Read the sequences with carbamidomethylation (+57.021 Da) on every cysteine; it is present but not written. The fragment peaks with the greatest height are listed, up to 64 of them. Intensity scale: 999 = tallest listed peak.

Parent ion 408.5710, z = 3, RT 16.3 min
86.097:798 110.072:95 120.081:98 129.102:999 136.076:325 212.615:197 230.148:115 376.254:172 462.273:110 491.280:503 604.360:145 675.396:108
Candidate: KAVYSAIDTKK
Match confidence: 0.99
Runners-up: -
Modified residues: none; Precursor error: -0.8 ppm; Intensity explained: 89%; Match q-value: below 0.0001; Measured neutral mass: 1222.691 Da
Annotation:
376.254 → y3
491.280 → y4
604.360 → y5
675.396 → y6
462.273 → b4
129.102 → y1-H2O
230.148 → int. TK
86.097 → imm L/I
136.076 → imm Y

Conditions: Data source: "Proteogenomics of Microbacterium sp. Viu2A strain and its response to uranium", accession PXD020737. Sampled organism(s): Microbacterium sp. Shotgun proteomics of the bacterium Microbacterium sp. Viu2A exposed to 10 µM uranyl nitrate versus an unexposed control. Cells were sampled 30 min, 4 h and 24 h after exposure, and proteins were identified against a database derived from the strain's complete genome. Sample conditions: strain: Viu2A. Enzymatic digestion was performed using trypsin. Data were collected on Q Exactive HF.